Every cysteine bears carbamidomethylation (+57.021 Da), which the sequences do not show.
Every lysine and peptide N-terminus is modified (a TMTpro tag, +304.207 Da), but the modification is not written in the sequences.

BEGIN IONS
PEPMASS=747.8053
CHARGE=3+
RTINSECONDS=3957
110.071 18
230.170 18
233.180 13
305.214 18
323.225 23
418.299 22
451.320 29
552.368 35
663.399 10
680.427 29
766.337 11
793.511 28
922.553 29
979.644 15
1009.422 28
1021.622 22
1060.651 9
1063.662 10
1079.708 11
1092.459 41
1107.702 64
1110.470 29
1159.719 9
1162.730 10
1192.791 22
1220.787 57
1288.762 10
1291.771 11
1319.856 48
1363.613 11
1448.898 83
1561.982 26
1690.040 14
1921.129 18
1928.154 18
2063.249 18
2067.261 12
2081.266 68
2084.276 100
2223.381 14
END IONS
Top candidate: LKEQIVELQTK
Conf.: high, 99%
Molecular formula: C83[13C]21H180N18[15N]6O28
Precursor error: +0.7 ppm
Intensity explained: 53%
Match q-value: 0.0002
Source protein: RB1-inducible coiled-coil protein 1 (Rb1cc1, D3ZHK4)
Taxon: Rattus norvegicus
Stretches of unproven order: K2-E3
Peak assignments: 451.320 -> y1; 552.368 -> y2; 680.427 -> y3; 793.511 -> y4; 922.553 -> y5; 1021.622 -> y6; 418.299 -> b1; 979.644 -> b3; 1107.702 -> b4; 1220.787 -> b5; 1319.856 -> b6; 1448.898 -> b7; 1561.982 -> b8; 1690.040 -> b9; 663.399 -> y3-NH3; 1079.708 -> a4; 1192.791 -> a5; 305.214 -> intact tag

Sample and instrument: The sample derives from Rattus norvegicus. Recorded for this sample: material: hippocampus; time: aged (70 weeks old at start); tmt mix: ethanol gavage and water gavage rats; fraction: 12. Digestion: trypsin. The peptides were measured on Q Exactive HF.